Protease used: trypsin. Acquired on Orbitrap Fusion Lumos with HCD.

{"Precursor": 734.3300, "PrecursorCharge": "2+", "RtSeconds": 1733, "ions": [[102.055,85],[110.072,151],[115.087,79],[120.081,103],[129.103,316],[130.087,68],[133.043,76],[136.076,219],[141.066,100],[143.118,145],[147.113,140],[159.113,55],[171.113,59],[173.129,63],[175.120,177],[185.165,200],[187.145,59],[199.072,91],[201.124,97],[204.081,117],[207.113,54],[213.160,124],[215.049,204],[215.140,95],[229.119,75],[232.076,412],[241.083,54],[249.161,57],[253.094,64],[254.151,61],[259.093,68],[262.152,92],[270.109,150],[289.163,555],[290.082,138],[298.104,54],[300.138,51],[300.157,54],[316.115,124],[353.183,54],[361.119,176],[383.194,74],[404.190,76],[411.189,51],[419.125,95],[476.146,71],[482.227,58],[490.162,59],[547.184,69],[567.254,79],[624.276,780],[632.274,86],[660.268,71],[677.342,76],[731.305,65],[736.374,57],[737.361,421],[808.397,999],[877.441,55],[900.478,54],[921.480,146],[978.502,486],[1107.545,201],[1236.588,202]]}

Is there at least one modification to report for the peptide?
Yes (carbamidomethylation on C2).

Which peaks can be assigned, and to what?
y_1+ 175.120 | y_2+ 289.163 | y_3+ 404.190 | y_4+ 567.254 | y_5+ 624.276 | y_6+ 737.361 | y_7+ 808.397 | y_8+ 921.480 | y_9+ 978.502 | y_10+ 1107.545 | y_11+ 1236.588 | b_2+ 232.076 | b_3+ 361.119 | b_4+ 490.162 | b_5+ 547.184 | b_6+ 660.268 | b_7+ 731.305 | a_2+ 204.081 | a_6+ 632.274 | internal GI-CO 143.118 | internal GI 171.113 | internal EE-H2O 241.083 | internal EE 259.093 | internal C[+57.0215]E 290.082 | internal EEG-H2O 298.104 | internal EGI 300.157 | internal EEG 316.115 | internal C[+57.0215]EE 419.125 | internal C[+57.0215]EEG 476.146 | Imm-E 102.055 | Imm-C(cam) 133.043 | Imm-Y 136.076

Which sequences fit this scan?
AC[+57.0215]EEGIAIGYDNR (very high)

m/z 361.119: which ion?
That peak, m/z 361.119, is b_3+: the first 3 residues (ACE), charge 1+.